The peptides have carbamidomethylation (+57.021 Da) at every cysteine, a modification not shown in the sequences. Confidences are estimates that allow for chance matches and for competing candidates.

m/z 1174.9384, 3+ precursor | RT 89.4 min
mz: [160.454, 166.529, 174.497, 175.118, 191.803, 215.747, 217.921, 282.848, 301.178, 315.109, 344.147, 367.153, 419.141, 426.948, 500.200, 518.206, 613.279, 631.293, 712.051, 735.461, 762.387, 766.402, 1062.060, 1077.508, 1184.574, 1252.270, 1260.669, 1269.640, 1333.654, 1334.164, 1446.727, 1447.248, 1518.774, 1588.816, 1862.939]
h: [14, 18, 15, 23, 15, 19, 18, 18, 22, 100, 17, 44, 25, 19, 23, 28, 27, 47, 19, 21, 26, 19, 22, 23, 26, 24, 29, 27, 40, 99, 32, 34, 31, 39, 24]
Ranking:
* SSDEVLLIGAGITLYECLAAADQLEKNCITVR | fairly confident, 90%
Molecular formula: C151H252N40O52S2
Precursor error: +5.3 ppm
Matched intensity: 50%
Bond coverage: 12 of 31
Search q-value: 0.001
Peak identities: 175.12 = y1; 419.14 = b4; 500.20 = b5-H2O; 518.21 = b5; 613.28 = b6-H2O; 631.29 = b6; 762.39 = y6; 1077.51 = y18++; 1184.57 = y20++; 1260.67 = y10; 1269.64 = y22++; 1333.65 = y24++; 1334.16 = y24++ isotope; 1446.73 = y12; 1588.82 = y14

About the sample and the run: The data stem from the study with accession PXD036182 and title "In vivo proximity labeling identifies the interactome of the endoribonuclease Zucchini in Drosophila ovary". The sample material stems from Drosophila melanogaster. Sample conditions: material: ovary; extract: streptavidin-enriched biotinylated peptides. Digested with trypsin. Run on Orbitrap Eclipse, fragmented with HCD.